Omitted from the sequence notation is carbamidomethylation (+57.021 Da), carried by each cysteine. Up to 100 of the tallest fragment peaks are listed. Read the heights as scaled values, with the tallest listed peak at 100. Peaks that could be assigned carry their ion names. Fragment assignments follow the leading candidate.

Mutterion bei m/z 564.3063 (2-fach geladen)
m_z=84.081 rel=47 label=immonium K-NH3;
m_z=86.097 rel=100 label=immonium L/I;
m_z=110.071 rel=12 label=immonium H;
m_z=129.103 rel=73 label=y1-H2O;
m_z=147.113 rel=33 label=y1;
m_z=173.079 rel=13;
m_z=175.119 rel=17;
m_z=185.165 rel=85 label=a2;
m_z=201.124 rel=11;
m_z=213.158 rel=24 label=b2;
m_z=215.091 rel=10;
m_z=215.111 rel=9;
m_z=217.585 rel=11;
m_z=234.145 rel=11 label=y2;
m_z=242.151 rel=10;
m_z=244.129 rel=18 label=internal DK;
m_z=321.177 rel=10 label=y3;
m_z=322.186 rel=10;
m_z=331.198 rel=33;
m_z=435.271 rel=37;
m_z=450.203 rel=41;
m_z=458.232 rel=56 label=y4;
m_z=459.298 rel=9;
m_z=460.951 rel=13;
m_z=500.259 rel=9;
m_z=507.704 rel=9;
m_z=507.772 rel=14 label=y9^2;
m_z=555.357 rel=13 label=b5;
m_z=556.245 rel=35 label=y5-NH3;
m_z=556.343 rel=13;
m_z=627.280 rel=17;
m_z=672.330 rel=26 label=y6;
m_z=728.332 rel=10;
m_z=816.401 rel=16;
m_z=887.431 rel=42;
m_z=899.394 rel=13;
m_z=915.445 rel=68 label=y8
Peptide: IVDKVDHSSK (almost certain)
Mods: none
Mass error: -0.2 ppm
Source protein: Large ribosomal subunit protein uL11m (100114426, A0A7M7ISW8)
Observed mass: 1126.598 Da
Order not shown by the fragments: D3-K4

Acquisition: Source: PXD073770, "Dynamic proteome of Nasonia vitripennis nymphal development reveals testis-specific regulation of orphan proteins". The sample under study is from Nasonia vitripennis. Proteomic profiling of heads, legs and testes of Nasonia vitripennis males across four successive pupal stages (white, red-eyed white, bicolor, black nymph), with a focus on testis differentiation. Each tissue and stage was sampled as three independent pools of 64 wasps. The peptides come from proteins digested with trypsin. Mass spectrometer used: Q Exactive HF.